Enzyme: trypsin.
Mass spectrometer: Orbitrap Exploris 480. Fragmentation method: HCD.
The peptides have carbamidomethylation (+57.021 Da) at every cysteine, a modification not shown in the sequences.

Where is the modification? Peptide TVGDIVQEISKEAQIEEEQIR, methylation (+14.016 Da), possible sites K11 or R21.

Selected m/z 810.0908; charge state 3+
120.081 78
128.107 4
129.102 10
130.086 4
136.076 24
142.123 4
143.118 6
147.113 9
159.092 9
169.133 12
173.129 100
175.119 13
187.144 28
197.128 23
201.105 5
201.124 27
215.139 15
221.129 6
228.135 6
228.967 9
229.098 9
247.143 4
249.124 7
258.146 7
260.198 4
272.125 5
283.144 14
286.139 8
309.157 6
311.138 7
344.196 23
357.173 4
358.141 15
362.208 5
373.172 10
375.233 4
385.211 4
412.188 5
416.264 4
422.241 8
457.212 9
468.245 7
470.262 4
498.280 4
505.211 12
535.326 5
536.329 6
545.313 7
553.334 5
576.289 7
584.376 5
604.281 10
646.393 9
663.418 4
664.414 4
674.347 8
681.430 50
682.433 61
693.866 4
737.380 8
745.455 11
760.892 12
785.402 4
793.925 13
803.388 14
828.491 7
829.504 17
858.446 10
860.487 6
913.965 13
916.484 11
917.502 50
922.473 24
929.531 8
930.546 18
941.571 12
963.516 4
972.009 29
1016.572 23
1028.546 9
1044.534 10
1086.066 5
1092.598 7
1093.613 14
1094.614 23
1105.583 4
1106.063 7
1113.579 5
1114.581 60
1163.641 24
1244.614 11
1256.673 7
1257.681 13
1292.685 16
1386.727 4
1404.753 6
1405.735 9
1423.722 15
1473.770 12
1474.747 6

The modification is on K11: TVGDIVQEISK(me)EAQIEEEQIR. The fragment evidence, y1 at 175.119, y6 at 803.388 and y7 at 916.484, agrees with K11 but not with R21.

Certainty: 0.90
Fragment matches: 173.129 (a2), 1114.581 (y19++), 972.009 (y16++), 201.124 (b2), 922.473 (y15++), 803.388 (y6), 793.925 (y13++), 913.965 (y15-NH3++), 175.119 (y1), 1473.770 (y12), 916.484 (y7), 1244.614 (y10), 373.172 (b4), 1044.534 (y8), 858.446 (y14++), 1028.546 (y17++), 737.380 (y12++), 286.139 (internal GDI), 674.347 (y5), 1106.063 (y19-NH3++), 545.313 (y4), 468.245 (b5-H2O), 258.146 (b3), 1086.066 (y18++), 272.125 (internal VGD), 785.402 (y13-NH3++), 1386.727 (y11), 1105.583 (y19-H2O++), 470.262 (internal IVQE), 693.866 (y11++), 385.211 (internal VGDI), 416.264 (y3)